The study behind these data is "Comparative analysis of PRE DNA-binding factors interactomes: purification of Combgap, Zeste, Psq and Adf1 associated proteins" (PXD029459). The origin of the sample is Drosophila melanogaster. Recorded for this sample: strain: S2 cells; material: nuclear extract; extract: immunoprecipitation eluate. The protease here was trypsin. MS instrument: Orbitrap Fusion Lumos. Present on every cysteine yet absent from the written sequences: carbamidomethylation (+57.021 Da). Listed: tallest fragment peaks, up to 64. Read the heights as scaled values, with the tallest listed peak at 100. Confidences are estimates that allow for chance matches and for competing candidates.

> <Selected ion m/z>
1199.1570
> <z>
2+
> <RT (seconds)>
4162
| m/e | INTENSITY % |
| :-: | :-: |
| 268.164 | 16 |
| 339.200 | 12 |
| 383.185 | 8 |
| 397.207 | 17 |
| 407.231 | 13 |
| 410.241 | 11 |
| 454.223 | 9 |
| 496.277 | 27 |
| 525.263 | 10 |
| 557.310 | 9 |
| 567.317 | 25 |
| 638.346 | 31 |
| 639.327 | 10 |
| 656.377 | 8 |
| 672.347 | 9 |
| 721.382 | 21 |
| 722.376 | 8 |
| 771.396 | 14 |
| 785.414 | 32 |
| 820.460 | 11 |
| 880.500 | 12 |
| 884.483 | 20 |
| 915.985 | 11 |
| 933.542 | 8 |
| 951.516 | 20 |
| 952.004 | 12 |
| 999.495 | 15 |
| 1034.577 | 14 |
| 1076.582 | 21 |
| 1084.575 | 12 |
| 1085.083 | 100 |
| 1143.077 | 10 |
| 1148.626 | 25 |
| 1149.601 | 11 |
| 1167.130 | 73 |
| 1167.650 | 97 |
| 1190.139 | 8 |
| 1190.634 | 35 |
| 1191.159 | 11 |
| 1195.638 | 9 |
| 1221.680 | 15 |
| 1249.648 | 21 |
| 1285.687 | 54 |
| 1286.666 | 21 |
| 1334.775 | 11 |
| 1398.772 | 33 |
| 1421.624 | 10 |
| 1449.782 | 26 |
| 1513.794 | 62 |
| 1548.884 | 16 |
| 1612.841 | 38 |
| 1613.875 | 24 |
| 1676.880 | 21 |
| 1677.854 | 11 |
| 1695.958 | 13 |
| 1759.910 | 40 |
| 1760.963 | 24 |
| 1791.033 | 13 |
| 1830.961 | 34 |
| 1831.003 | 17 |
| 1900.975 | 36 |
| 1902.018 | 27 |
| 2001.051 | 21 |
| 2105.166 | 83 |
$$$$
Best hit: IDPAVAAFVDIHNTLVNSLM[+15.9949]IK 90%
Elemental formula: C108H177N27O32S; Monoisotopic mass: 2396.2774 Da; Precursor mass error: +9.2 ppm; Matched intensity: 63%; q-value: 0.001; Measured neutral mass: 2396.299 Da; Order not shown by the fragments: I1-D2, P3-A4, N17-L19, M20-K22
Annotated peaks:
m/z 268.164: internal PAV
m/z 339.200: internal PAVA
m/z 397.207: b4
m/z 407.231: y3
m/z 496.277: b5
m/z 567.317: b6
m/z 638.346: b7
m/z 721.382: y6
m/z 785.414: b8
m/z 820.460: y7
m/z 884.483: b9
m/z 915.985: y16++
m/z 933.542: y8
m/z 951.516: y17++
m/z 999.495: b10
m/z 1034.577: y9
m/z 1076.582: y20-NH3++
m/z 1085.083: y20++
m/z 1148.626: y10
m/z 1190.139: parent-H2O++
m/z 1190.634: parent-NH3++
m/z 1221.680: y11-CH4SO
m/z 1249.648: b12
m/z 1285.687: y11
m/z 1334.775: y12-CH4SO
m/z 1398.772: y12
m/z 1513.794: y13
m/z 1612.841: y14
m/z 1676.880: b16
m/z 1759.910: y15
m/z 1830.961: y16
m/z 1902.018: y17
m/z 2001.051: y18
m/z 2105.166: y20-CH4SO